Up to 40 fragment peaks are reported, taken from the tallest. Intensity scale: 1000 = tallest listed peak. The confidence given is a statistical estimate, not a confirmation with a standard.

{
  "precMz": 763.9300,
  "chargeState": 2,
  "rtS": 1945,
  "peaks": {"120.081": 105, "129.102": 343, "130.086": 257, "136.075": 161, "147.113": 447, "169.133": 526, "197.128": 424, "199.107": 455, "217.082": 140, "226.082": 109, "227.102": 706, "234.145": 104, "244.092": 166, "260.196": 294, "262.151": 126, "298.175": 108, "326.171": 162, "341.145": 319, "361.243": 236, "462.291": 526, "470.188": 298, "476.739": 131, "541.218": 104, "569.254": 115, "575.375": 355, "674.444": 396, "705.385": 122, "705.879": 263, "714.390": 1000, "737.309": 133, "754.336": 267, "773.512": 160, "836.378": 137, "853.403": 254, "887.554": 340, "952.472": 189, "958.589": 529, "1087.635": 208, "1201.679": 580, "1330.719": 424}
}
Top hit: VPENEANVVITTLK - highly likely, 90%
Calculated monoisotopic mass: 1525.8352 Da
Share of listed intensity explained: 93%
Bonds covered: 13 of 13
From protein: Cadherin-1 (CDH1, P12830)
Observed mass: 1525.845 Da
Residues the ladder does not order: none
Labelled peaks: 147.113 is y1, 260.196 is y2, 361.243 is y3, 462.291 is y4, 575.375 is y5, 674.444 is y6, 773.512 is y7, 887.554 is y8, 958.589 is y9, 1087.635 is y10, 1201.679 is y11, 1330.719 is y12, 714.390 is y13^2, 197.128 is b2, 326.171 is b3, 569.254 is b5, 754.336 is b7, 853.403 is b8, 952.472 is b9, 129.102 is y1-H2O, 130.086 is y1-NH3, 705.385 is y13-H2O^2, 705.879 is y13-NH3^2, 737.309 is b7-NH3, 836.378 is b8-NH3, 169.133 is a2, 298.175 is a3, 199.107 is PE-CO internal, 226.082 is EN-H2O internal, 227.102 is PE internal, 244.092 is EN internal, 341.145 is PEN internal, 470.188 is PENE internal

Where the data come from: Species sampled: Homo sapiens. Recorded for this sample: material: urine; clinical group: healthy; extract: protein fraction (ultrafiltration retentate, digested); fraction: fraction 3-5; method: LC-MS/MS, Q Exactive. Frag. method: HCD.